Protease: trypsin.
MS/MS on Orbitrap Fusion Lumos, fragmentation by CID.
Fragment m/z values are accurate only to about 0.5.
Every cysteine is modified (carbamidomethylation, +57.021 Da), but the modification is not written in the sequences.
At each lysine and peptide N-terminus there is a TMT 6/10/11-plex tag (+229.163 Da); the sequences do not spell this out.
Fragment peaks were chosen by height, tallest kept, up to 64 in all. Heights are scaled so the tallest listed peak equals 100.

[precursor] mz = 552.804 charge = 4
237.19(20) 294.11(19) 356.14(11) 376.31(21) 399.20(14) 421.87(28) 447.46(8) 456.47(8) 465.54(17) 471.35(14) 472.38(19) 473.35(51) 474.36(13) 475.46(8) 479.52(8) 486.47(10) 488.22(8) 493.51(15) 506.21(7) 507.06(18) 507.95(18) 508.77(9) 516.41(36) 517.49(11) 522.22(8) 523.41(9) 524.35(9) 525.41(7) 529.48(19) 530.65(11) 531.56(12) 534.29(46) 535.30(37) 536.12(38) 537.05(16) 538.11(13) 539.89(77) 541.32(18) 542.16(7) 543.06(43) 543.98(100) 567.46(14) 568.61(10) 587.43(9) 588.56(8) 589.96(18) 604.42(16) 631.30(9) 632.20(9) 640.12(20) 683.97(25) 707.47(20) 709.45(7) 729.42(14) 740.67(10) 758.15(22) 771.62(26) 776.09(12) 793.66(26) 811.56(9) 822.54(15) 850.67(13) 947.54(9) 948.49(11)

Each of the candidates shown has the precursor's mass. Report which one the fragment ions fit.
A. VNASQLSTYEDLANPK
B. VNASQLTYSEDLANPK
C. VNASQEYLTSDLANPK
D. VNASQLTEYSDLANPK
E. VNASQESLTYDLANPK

A, namely VNASQLSTYEDLANPK.

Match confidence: 99%
Peak identities: [(376.31, "y1"), (456.47, "y2-17"), (473.35, "y2"), (474.36, "y2 13C"), (587.43, "y3"), (589.96, "y8^2"), (683.97, "y10^2"), (729.42, "b5"), (740.67, "y11^2"), (771.62, "y5"), (776.09, "b12^2"), (811.56, "b13^2")]